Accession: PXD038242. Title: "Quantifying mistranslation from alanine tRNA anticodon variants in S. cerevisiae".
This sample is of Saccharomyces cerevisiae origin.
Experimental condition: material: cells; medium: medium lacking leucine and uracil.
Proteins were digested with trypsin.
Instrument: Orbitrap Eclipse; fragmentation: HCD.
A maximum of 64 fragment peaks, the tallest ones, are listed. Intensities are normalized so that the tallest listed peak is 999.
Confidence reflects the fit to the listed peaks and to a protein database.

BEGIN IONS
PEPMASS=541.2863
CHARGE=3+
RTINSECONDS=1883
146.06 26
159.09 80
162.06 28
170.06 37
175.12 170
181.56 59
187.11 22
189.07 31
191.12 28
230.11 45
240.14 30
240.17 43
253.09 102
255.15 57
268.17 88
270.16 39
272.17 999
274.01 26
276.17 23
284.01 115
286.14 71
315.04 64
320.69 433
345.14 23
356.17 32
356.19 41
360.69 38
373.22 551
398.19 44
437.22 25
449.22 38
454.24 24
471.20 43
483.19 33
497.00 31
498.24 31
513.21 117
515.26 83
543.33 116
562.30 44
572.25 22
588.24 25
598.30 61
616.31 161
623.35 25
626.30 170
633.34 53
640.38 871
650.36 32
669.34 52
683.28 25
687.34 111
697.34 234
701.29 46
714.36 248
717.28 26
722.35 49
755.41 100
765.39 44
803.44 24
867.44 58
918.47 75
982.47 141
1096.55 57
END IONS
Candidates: {"M[Oxidation]LHDLAK[Acetyl]DPK[Acetyl]PTR": "85%"}
PTMs: oxidation on M1, acetylation on K7 and acetylation on K10
Elemental formula: C70H116N20O22S
Intensity explained: 60%
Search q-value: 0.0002
From protein: Phenylalanine--tRNA ligase alpha subunit (FRS2, P15625)
Location: 339-351
Species: Saccharomyces cerevisiae
Precursor neutral mass: 1620.837 Da
Peak assignments:
175.12,y1
187.11,y3²⁺
240.17,int. PK[Acetyl]-CO
253.09,int. HD
268.17,int. PK[Acetyl]
276.17,y2
286.14,int. K[Acetyl]D
320.69,y5²⁺
356.19,y3-NH3
373.22,y3
398.19,b3
437.22,int. HDLA
449.22,b4-CH4SO
513.21,b4
543.33,y4
562.30,b5-CH4SO
598.30,a5
616.31,b10-H2O²⁺
623.35,y5-NH3
626.30,b5
633.34,b6-CH4SO
640.38,y5
669.34,a6
697.34,b6
755.41,y6
803.44,b7-CH4SO
867.44,b7
918.47,b8-CH4SO
982.47,b8